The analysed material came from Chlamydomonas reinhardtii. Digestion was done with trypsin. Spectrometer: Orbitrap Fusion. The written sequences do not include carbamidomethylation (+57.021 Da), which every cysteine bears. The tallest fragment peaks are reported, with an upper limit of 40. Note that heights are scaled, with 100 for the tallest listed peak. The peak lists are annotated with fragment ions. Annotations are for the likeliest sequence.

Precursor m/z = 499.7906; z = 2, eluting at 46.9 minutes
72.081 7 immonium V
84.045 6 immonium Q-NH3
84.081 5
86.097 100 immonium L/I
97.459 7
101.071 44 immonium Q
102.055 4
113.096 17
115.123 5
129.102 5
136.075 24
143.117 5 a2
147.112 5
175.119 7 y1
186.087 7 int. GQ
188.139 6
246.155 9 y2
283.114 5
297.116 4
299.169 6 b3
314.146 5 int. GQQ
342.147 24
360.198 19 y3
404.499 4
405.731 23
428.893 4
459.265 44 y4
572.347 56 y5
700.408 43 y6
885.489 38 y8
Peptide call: IGQQLVNAR
Chance of being right: 99%
PTMs: none
Molecular formula: C42H75N15O13
Precursor error: -0.2 ppm
Intensity explained: 73%